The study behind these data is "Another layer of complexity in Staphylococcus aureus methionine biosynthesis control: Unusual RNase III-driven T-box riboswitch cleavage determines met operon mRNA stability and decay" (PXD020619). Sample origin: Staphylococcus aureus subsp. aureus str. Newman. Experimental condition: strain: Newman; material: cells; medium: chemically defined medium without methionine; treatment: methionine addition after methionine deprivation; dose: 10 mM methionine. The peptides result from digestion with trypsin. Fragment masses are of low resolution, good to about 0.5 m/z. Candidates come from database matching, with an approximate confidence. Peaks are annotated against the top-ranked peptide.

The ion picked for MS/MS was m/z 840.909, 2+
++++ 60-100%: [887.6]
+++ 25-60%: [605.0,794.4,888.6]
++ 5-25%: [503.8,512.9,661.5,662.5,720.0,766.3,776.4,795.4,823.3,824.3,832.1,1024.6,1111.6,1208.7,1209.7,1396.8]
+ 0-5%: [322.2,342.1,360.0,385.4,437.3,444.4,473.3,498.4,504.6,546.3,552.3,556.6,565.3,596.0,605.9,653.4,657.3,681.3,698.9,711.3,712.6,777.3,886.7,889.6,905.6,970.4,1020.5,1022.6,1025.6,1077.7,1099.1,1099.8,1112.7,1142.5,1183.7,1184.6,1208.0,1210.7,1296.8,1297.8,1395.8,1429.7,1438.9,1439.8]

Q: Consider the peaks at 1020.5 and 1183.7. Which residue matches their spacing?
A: A gap of 163.2 fits tyrosine (Y), residue mass 163.1.

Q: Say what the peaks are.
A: {"b4": 473.3, "y4": 498.4, "y8-18^2": 503.8, "y8^2": 512.9, "b5-18": 552.3, "y9^2": 556.6, "y10-18^2": 596.0, "y10^2": 605.0, "y11-18^2": 653.4, "b6": 657.3, "y5": 661.5, "y11^2": 662.5, "y12^2": 720.0, "a7": 766.3, "b7-18": 776.4, "b7": 794.4, "b7 13C": 795.4, "precursor-18^2": 832.1, "y7": 887.6, "y7 13C": 888.6, "b9": 1020.5, "y8": 1024.6, "y8 13C": 1025.6, "y9": 1111.6, "y9 13C": 1112.7, "b10": 1183.7, "b10 13C": 1184.6, "y10": 1208.7, "y10 13C": 1209.7, "b12": 1395.8}

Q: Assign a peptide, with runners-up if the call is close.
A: IEDDPSHPEYIVTR(+10), confident, 99%

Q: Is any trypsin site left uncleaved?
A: Count: 0.

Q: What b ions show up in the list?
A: b4, b6, b7, b9, b10 and b12.

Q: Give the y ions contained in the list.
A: y4, y5, y7, y8, y9, y10, y11 and y12.

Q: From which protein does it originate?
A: Transcriptional regulatory protein WalR (walR, A6QD57), residues 209 to 222.